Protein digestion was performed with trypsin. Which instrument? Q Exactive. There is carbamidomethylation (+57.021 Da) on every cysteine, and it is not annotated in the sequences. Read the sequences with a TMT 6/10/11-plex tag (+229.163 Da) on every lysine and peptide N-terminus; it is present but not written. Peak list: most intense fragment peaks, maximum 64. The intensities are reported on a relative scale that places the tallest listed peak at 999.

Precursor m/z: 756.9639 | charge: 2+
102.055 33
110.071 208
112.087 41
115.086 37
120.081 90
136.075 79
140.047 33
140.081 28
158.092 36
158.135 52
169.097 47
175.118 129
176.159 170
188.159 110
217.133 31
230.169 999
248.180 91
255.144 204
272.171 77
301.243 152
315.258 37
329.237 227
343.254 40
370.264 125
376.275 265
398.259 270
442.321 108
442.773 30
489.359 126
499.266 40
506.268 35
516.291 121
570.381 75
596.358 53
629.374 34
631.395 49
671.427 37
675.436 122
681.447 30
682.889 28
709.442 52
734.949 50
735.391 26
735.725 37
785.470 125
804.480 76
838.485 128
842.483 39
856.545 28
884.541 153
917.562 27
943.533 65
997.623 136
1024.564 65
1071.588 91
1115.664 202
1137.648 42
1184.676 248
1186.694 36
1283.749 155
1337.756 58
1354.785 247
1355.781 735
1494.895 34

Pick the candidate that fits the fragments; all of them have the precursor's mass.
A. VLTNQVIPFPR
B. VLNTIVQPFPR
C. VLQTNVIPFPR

The answer is C. For the b and y ions, the match counts are 11 for A, 8 for B and 15 for C.

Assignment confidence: very likely
Ions assigned: y1 (175.118); y2 (272.171); y4 (516.291); y5 (629.374); y7 (842.483); y8 (943.533); y9 (1071.588); y10 (1184.676); b1 (329.237); b2 (442.321); b3 (570.381); b4 (671.427); b5 (785.470); b6 (884.541); b7 (997.623); y1-NH3 (158.092); y2-NH3 (255.144); y4-NH3 (499.266); a1 (301.243); a6 (856.545); imm(R-NH3) (112.087); imm(F) (120.081); tag ion (230.169)